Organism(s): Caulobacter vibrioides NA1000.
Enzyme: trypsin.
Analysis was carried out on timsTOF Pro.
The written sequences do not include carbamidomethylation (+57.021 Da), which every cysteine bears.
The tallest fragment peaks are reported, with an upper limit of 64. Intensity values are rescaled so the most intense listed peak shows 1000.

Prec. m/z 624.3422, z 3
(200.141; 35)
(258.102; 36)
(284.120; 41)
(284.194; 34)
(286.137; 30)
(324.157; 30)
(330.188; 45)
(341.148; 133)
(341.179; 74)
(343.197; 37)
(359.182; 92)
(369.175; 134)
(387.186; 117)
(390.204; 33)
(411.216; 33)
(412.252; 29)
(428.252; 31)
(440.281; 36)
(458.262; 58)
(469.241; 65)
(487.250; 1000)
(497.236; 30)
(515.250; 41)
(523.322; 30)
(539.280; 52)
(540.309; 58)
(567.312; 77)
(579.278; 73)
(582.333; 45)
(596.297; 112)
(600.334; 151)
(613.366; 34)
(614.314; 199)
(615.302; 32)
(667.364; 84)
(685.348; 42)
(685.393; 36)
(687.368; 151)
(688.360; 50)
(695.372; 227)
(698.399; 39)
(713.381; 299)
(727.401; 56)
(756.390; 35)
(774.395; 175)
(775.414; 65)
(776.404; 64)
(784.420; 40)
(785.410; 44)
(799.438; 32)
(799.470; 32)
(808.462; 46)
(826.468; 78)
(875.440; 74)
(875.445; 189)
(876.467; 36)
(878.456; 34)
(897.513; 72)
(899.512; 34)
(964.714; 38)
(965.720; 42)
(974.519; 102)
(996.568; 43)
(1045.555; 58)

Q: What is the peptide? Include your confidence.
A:
- VGETVQVIAVTSSLPGEGK | almost certain, 98%

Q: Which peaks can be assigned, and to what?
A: y5 at 487.250 | b7 at 713.381 | b7-H2O at 695.372 | b6 at 614.314 | y9 at 875.445 | y8 at 774.395 | y6 at 600.334 | y7 at 687.368 | b4-H2O at 369.175 | int. PGEG at 341.148 | b4 at 387.186 | b6-H2O at 596.297 | y10 at 974.519 | b8 at 826.468 | b9 at 897.513 | y5-H2O at 469.241 | y11 at 1045.555 | b8-H2O at 808.462 | y6-H2O at 582.333 | b10 at 996.568 | y8-H2O at 756.390 | int. VIA at 284.194 | y4 at 390.204 | int. TVQV at 428.252 | b3 at 286.137 | int. QVIA at 412.252

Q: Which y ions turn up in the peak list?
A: y4, y5, y6, y7, y8, y9, y10 and y11.

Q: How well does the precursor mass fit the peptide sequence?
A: The error is 0.0 ppm, given a calculated m/z of 624.3422.

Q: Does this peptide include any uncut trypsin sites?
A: No missed sites.

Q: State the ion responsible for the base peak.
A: The ion y5 accounts for m/z 487.250: the last 5 residues (PGEGK), charge 1+.